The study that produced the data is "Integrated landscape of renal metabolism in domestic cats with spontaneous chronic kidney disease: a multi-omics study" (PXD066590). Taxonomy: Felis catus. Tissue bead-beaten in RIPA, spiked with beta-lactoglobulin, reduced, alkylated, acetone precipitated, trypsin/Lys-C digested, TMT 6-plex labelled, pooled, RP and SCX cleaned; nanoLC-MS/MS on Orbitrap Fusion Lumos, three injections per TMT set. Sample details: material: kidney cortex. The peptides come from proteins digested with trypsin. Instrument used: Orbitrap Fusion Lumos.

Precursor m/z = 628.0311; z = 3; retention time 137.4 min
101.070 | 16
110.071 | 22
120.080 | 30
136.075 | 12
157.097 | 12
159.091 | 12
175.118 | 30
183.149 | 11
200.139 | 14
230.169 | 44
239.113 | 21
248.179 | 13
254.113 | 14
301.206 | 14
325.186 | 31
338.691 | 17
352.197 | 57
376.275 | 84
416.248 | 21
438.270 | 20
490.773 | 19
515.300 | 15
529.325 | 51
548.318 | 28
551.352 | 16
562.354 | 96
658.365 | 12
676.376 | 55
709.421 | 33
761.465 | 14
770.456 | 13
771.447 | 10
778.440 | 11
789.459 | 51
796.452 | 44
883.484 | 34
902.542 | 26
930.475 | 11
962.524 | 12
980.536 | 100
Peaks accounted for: 376.275 is y(1)+ +K[TMT6plex], 562.354 is y(2)+ +W, 709.421 is y(3)+ +F, 796.452 is y(4)+ +S, 883.484 is y(5)+ +S, 980.536 is y(6)+ +P, 490.773 is y(6)++, 239.113 is b(2)+ +TH, 352.197 is b(3)+ +L, 548.318 is b(5)+ +PV, 676.376 is b(6)+ +Q, 338.691 is b(6)++, 789.459 is b(7)+ +L, 902.542 is b(8)+ +L, 778.440 is y(4)-H2O+, 962.524 is y(6)-H2O+, 658.365 is b(6)-H2O+, 771.447 is b(7)-H2O+, 761.465 is a(7)+, 325.186 is internal-PVQ, 438.270 is internal-LPVQ, 551.352 is internal-PVQLL, 101.070 is Imm-Q, 110.071 is Imm-H, 120.080 is Imm-F, 159.091 is Imm-W, 230.169 is whole tag
Ranking:
* THLPVQLLPSSFWK[TMT6plex] (99%)
Modified residues: a TMT 6/10/11-plex tag on K14; Molecular formula: C88[13C]4H141N20[15N]O21; Mass error: -0.0 ppm; Intensity explained: 80%; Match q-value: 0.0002; Residues the ladder does not order: T1-H2, P4-V5